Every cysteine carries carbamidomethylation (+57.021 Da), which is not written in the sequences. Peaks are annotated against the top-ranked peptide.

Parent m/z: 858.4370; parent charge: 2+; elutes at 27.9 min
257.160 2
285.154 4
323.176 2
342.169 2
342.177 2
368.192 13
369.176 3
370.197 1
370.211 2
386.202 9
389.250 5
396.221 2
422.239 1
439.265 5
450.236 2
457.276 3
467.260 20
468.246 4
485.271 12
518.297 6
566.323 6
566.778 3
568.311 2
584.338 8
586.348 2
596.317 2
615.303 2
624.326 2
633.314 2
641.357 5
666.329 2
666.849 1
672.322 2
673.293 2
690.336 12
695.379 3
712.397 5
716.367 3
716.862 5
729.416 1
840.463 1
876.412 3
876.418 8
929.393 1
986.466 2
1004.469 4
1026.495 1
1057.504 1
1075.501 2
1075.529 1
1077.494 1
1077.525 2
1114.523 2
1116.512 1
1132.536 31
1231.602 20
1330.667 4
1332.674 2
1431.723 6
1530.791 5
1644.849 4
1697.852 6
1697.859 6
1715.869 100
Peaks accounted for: y4 389.250, y5 +E 518.297, y6 +D 633.314, y7 +G 690.336, y8 +W 876.418, y9 +Q 1004.469, y10 +A 1075.529, y11 +G 1132.536, y11++ 566.778, y12 +V 1231.602, y13 +V 1330.667, y14 +T 1431.723, y14++ 716.367, y15 +V 1530.791, y16 +N 1644.849, b3 +ANV 285.154, b4 +T 386.202, b5 +V 485.271, b6 +V 584.338, b7 +G 641.357, b8 +A 712.397, b9 +Q 840.463, y6-H2O 615.303, y7-H2O 672.322, y9-H2O 986.466, y10-H2O 1057.504, y11-H2O 1114.523, b4-H2O 368.192, b4-NH3 369.176, b5-H2O 467.260, b5-NH3 468.246, b6-H2O 566.323, b7-NH3 624.326, b8-NH3 695.379, a3 257.160, a5 457.276, precursor 1715.869, y14++ M+1 716.862
Top hit: ANVTVVGAQWGDEGKGK
Match probability: 99%
Modifications: none | Share of listed intensity explained: 85% | Protein: Adenylosuccinate synthetase (purA, B8H3C9) | Measured neutral mass: 1714.859 Da | Residues the ladder does not order: G14-K17

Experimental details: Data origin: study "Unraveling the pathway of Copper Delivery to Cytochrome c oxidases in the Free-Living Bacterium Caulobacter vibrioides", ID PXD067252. The sample was taken from Caulobacter vibrioides NA1000. Conditions of this sample: strain: NA1000; material: whole cells. Proteolysis: trypsin. The instrument was timsTOF Pro.